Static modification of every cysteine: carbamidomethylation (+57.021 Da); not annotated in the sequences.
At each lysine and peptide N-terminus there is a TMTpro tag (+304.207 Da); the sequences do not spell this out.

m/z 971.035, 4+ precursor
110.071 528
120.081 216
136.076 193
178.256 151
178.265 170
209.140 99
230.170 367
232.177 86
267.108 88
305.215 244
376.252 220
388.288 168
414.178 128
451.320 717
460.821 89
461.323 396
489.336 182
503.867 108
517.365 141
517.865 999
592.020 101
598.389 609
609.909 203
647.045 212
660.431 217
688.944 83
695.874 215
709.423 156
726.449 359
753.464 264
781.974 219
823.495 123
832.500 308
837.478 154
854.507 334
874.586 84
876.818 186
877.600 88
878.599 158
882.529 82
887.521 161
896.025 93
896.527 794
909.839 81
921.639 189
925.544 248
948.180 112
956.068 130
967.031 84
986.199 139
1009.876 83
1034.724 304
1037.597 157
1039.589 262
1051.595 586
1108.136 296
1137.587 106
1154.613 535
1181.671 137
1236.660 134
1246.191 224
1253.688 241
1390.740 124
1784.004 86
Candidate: ALKLPSTGEGTQFYLFEHVDNAQQFK
Match probability: 0.99
PTMs: only the fixed ones
Molecular formula: C160[13C]21H277N37[15N]6O50
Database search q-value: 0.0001
From protein: Heme oxygenase 2 (Hmox2, O70252)
Protein positions: 173-198
Taxon: Mus musculus
Measured neutral mass: 3880.111 Da
Fragment matches: 517.865 b4 2+, 896.527 b12 2+, 451.320 y1, 598.389 y2, 1051.595 b14 2+, 1154.613 y7, 110.071 immonium H, 461.323 b3 2+, 726.449 y3, 854.507 y4, 832.500 b11 2+, 1034.724 b4, 1108.136 b15 2+, 753.464 b9 2+, 1039.589 y6, 925.544 y5, 305.215 cleaved tag, 1253.688 y8, 1246.191 b17 2+, 376.252 b1, 781.974 b10 2+, 660.431 b7 2+, 120.081 immonium F, 695.874 y9 2+, 609.909 b6 2+, 136.076 immonium Y, 921.639 b3, 876.818 b18 3+, 489.336 b2, 887.521 b12-H2O 2+, 709.423 y3-NH3, 837.478 y4-NH3, 986.199 b21 3+, 1181.671 b16 2+, 1236.660 y8-NH3, 414.178 int FEH, 1390.740 y9, 823.495 b11-H2O 2+, 948.180 b20 3+, 1137.587 y7-NH3, 267.108 int EH, 688.944 b8 2+, 1009.876 b22 3+, 909.839 b19 3+

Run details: Organism of origin: Mus musculus. Conditions of this sample: material: heart. enzyme=trypsin. Instrument: Orbitrap Fusion Lumos; fragmentation: HCD.